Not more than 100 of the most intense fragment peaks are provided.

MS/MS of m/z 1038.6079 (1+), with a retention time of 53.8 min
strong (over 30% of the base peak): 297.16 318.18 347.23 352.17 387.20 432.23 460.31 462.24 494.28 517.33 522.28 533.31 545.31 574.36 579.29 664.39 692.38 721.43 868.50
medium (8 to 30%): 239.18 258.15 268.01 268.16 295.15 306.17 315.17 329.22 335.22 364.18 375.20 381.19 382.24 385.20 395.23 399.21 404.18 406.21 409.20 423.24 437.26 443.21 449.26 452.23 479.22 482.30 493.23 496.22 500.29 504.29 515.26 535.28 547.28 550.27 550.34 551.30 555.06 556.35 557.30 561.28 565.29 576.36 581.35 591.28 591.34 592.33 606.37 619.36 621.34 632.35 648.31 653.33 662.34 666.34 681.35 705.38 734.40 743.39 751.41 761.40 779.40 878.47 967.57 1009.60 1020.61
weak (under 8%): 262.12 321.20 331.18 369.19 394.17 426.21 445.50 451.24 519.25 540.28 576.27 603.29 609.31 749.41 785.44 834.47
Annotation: 347.23 is y3 | 460.31 is y4 | 517.33 is y5 | 574.36 is y6 | 721.43 is y7 | 868.50 is y8 | 967.57 is y9 | 318.18 is b3 | 522.28 is b5 | 579.29 is b6 | 692.38 is b7 | 779.40 is b8 | 329.22 is y3-H2O | 556.35 is y6-H2O | 561.28 is b6-H2O | 761.40 is b8-H2O | 494.28 is a5 | 551.30 is a6 | 664.39 is a7 | 751.41 is a8 | 1020.61 is precursor-H2O | 258.15 is internal-GLS | 262.12 is internal-FGG | 315.17 is internal-GGLS | 375.20 is internal-FGGL
Possible peptides:
* AVFFGGLSIK	99%
Modifications: none | Formula: C51H79N11O12 | Bond coverage: 8 of 9 | Protein match: Spliceosome RNA helicase DDX39B (DDX39B, Q13838)

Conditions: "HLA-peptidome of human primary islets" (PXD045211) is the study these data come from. The sample was obtained from Homo sapiens. Sample details: material: pancreatic islets; clinical group: non-diabetic donor; treatment: none (untreated); extract: HLA class I-bound peptides (W6/32 immunoprecipitation). Digestion: none; peptides measured without protease treatment. Note that the instrument was timsTOF SCP.